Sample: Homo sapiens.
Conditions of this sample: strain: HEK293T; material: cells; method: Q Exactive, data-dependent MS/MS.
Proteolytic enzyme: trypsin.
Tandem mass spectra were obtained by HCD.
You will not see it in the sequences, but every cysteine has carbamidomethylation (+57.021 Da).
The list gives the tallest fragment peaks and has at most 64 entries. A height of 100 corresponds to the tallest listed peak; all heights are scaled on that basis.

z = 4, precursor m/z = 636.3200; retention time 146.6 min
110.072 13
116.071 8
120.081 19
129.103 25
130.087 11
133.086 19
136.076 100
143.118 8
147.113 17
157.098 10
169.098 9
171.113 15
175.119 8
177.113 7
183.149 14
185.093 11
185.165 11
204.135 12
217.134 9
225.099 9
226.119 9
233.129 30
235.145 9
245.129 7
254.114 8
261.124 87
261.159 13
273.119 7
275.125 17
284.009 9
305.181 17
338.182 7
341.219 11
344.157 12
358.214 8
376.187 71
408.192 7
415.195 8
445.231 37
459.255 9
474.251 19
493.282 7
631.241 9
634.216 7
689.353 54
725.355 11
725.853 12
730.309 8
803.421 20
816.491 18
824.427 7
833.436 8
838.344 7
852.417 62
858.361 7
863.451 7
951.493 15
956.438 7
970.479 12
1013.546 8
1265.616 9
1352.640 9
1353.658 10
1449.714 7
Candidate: HHGIPFYVAAPSSSCDLRLETGK - 99%
Molecular formula: C112H172N32O34S; Precursor mass error: +2.9 ppm; Explained intensity: 54%; Backbone bonds with an ion: 13 of 22; Protein match: Methylthioribose-1-phosphate isomerase (MRI1, Q9BV20); Protein's organism: Homo sapiens; Neutral mass: 2541.251 Da
Peaks accounted for: 136.076 [Y immonium], 852.417 [b7], 689.353 [b6], 445.231 [b4], 129.103 [y1-H2O], 120.081 [F immonium], 816.491 [y7], 305.181 [y3], 275.125 [b2], 147.113 [y1], 951.493 [b8], 171.113 [internal-GI], 110.072 [H immonium], 725.853 [y13++ M+1], 204.135 [y2], 130.087 [y1-NH3], 725.355 [y13++], 185.093 [internal-PS], 157.098 [internal-PS-CO], 1265.616 [y11], 235.145 [y6+++], 1352.640 [y12], 169.098 [internal-AP], 217.134 [internal-PF-CO], 358.214 [internal-IPF], 143.118 [internal-GI-CO], 634.216 [internal-PSSSCD], 245.129 [internal-PF], 1449.714 [y13], 824.427 [a7], 408.192 [internal-PFY]